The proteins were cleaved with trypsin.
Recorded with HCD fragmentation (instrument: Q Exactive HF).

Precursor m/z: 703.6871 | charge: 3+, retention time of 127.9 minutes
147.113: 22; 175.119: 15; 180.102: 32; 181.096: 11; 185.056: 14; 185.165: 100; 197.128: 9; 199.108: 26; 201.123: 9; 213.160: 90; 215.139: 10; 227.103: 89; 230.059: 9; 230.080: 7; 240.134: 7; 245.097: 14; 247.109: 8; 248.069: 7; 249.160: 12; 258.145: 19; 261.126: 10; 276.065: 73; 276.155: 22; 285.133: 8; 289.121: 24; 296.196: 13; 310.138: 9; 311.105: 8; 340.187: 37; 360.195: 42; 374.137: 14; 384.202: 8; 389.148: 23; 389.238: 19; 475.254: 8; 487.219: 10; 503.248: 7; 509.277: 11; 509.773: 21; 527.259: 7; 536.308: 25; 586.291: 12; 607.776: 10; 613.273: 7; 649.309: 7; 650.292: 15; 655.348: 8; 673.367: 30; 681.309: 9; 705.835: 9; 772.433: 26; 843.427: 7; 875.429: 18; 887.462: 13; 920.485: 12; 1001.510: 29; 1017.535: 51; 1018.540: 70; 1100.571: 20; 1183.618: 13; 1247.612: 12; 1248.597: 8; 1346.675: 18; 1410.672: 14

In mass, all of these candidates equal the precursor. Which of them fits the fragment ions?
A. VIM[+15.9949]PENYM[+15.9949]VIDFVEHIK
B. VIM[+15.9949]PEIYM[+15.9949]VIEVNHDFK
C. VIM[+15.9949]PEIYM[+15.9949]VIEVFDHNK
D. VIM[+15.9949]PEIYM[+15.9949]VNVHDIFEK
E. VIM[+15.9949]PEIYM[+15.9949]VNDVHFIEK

E, that is, VIM[+15.9949]PEIYM[+15.9949]VNDVHFIEK.

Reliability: 0.99
Assignments: {"147.113": "y1", "185.165": "a2", "213.160": "b2", "258.145": "y2-H2O", "276.155": "y2", "296.196": "b3-CH4SO", "340.187": "internal-PEI", "360.195": "b3", "374.137": "internal-M[+15.9949]PE", "384.202": "internal-VHF", "389.238": "y3", "487.219": "internal-IM[+15.9949]PE", "503.248": "internal-PEIY", "527.259": "internal-HFIE", "536.308": "y4", "586.291": "b5", "673.367": "y5", "705.835": "y11++", "772.433": "y6", "843.427": "y14-CH4SO++", "875.429": "y14++", "887.462": "y7", "1001.510": "y8", "1100.571": "y9", "1183.618": "y10-CH4SO", "1247.612": "y10", "1346.675": "y11-CH4SO", "1410.672": "y11"}